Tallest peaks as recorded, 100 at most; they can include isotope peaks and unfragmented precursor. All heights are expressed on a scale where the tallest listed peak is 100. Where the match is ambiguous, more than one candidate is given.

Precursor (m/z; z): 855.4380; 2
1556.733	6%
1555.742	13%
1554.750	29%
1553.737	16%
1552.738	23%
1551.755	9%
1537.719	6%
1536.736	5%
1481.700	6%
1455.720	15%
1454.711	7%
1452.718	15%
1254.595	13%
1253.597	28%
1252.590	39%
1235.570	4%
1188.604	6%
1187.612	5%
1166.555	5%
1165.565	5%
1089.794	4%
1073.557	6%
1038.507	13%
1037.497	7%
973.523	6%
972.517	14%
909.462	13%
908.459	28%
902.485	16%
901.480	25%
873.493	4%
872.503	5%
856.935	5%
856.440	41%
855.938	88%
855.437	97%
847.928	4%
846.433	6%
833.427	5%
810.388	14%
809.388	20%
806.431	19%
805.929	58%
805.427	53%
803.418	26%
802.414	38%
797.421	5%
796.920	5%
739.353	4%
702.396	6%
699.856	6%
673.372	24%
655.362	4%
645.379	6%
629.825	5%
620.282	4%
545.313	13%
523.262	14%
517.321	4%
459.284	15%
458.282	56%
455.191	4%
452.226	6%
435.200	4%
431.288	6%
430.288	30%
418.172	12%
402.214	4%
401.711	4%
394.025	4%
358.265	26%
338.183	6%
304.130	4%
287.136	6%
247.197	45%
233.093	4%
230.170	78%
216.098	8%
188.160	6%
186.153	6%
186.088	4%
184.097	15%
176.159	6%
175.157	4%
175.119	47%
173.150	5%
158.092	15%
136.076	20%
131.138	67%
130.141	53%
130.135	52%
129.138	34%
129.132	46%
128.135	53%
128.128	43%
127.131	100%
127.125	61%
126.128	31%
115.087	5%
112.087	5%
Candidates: {"(tmt)-K(succ)SQEVATNANYR": "90%"}
PTMs: a TMT 6/10/11-plex tag on the N-terminus and succinylation on K1
Elemental formula: C69[13C]4H117N20[15N]O26
Monoisotopic mass: 1708.8583 Da
Share of listed intensity explained: 75%
Bond coverage: 11 of 11
Protein match: Nebulin (Neb, A0A571BF58)
Neutral mass: 1708.861 Da
Peaks accounted for: {"112.087": "immonium R-NH3", "126.128": "reporter ion", "127.125": "reporter ion", "127.131": "reporter ion", "128.128": "reporter ion", "128.135": "reporter ion", "129.132": "reporter ion", "129.138": "reporter ion", "130.135": "reporter ion", "130.141": "reporter ion", "131.138": "reporter ion", "136.076": "immonium Y", "158.092": "y1-NH3+", "175.119": "y1+", "186.088": "NA internal", "216.098": "SQ internal", "230.170": "whole tag", "287.136": "ATN internal", "338.183": "y2+", "430.288": "a1+", "431.288": "a1+ isotope", "435.200": "y3-NH3+", "452.226": "y3+", "458.282": "b1+", "459.284": "b1+ isotope", "517.321": "a2+", "523.262": "y4+", "545.313": "b2+", "620.282": "y5-NH3+", "629.825": "b9++", "645.379": "a3+", "655.362": "b3-H2O+", "673.372": "b3+", "802.414": "b4+", "803.418": "b4+ isotope", "809.388": "y7+", "810.388": "y7+ isotope", "846.433": "precursor-H2O++", "855.437": "precursor++", "855.938": "precursor++ isotope", "856.440": "precursor++ 2nd isotope", "856.935": "precursor++ 3rd isotope", "873.493": "a5+", "901.480": "b5+", "902.485": "b5+ isotope", "908.459": "y8+", "909.462": "y8+ isotope", "972.517": "b6+", "973.523": "b6+ isotope", "1037.497": "y9+", "1073.557": "b7+", "1165.565": "y10+", "1187.612": "b8+", "1235.570": "y11-NH3+", "1252.590": "y11+", "1253.597": "y11+ isotope", "1254.595": "y11+ 2nd isotope"}

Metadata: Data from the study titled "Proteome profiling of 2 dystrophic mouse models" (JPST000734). Species sampled: Mus musculus. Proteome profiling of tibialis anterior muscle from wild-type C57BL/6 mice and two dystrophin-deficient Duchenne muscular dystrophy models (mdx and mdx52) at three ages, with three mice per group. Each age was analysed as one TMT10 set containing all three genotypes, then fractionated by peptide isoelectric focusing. The sample: strain: C57BL/6 background; material: tibialis anterior muscle; health: mixed: healthy and Duchenne muscular dystrophy models; time: 80 weeks of age; multiplexed genotypes: wild type, mdx, mdx52 (3 mice each); fraction: IEF fraction 48. The protease used was trypsin. Spectra were acquired by HCD fragmentation; the instrument was Q Exactive.